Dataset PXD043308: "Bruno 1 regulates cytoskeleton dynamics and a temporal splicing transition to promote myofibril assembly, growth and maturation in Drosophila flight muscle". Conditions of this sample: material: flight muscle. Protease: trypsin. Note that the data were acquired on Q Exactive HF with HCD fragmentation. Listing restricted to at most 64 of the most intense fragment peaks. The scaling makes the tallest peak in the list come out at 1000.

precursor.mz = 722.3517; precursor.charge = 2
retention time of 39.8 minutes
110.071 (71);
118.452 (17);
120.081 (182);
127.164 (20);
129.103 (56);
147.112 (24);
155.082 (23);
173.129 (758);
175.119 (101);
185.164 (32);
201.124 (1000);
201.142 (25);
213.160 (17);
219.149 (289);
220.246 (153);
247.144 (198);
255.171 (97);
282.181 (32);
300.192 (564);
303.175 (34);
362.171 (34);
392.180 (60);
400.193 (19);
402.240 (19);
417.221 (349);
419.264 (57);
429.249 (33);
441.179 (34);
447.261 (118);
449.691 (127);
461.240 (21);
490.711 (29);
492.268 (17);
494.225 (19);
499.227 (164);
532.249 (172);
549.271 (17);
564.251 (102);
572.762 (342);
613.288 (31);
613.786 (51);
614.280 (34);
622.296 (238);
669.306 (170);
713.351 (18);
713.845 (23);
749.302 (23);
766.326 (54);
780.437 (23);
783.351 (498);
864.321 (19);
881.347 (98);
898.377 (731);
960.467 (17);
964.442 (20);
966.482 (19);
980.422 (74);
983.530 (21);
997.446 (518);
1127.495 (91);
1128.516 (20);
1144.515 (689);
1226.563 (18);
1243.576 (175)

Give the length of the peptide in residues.
It has 12 residues.

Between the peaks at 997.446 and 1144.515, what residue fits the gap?
The match is phenylalanine (F): gap 147.069, residue mass 147.068.

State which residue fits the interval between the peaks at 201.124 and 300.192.
Peak-to-peak difference 99.068; matches valine (V), residue mass 99.068.

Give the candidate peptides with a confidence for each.
1. SLVFVDNHDNQR (99%)

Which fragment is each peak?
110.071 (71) [imm. H];
118.452 (17) [unassigned];
120.081 (182) [imm. F];
127.164 (20) [unassigned];
129.103 (56) [unassigned];
147.112 (24) [unassigned];
155.082 (23) [unassigned];
173.129 (758) [a2];
175.119 (101) [y1];
185.164 (32) [internal LV-CO];
201.124 (1000) [b2];
201.142 (25) [unassigned];
213.160 (17) [internal LV];
219.149 (289) [internal VF-CO];
220.246 (153) [unassigned];
247.144 (198) [internal VF];
255.171 (97) [unassigned];
282.181 (32) [b3-H2O];
300.192 (564) [b3];
303.175 (34) [y2];
362.171 (34) [internal FVD];
392.180 (60) [y6 2+];
400.193 (19) [y3-NH3];
402.240 (19) [unassigned];
417.221 (349) [y3];
419.264 (57) [a4];
429.249 (33) [b4-H2O];
441.179 (34) [y7-NH3 2+];
447.261 (118) [b4];
449.691 (127) [y7 2+];
461.240 (21) [internal VFVD];
490.711 (29) [y8-NH3 2+];
492.268 (17) [unassigned];
494.225 (19) [unassigned];
499.227 (164) [y8 2+];
532.249 (172) [y4];
549.271 (17) [unassigned];
564.251 (102) [y9-NH3 2+];
572.762 (342) [y9 2+];
613.288 (31) [y10-H2O 2+];
613.786 (51) [y10-NH3 2+];
614.280 (34) [unassigned];
622.296 (238) [y10 2+];
669.306 (170) [y5];
713.351 (18) [precursor-H2O 2+];
713.845 (23) [precursor-NH3 2+];
749.302 (23) [unassigned];
766.326 (54) [y6-NH3];
780.437 (23) [unassigned];
783.351 (498) [y6];
864.321 (19) [unassigned];
881.347 (98) [y7-NH3];
898.377 (731) [y7];
960.467 (17) [unassigned];
964.442 (20) [unassigned];
966.482 (19) [unassigned];
980.422 (74) [y8-NH3];
983.530 (21) [unassigned];
997.446 (518) [y8];
1127.495 (91) [y9-NH3];
1128.516 (20) [unassigned];
1144.515 (689) [y9];
1226.563 (18) [y10-NH3];
1243.576 (175) [y10]

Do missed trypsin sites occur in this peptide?
Count: 0.

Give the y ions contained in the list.
y1, y2, y3, y4, y5, y6, y7, y8, y9 and y10.

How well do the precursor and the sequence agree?
Calculated m/z: 722.3524; error: -1.0 ppm.

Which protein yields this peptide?
Alpha-amylase B (Amy-d, P81641), residues 298 to 309 (shared; other genes: 1).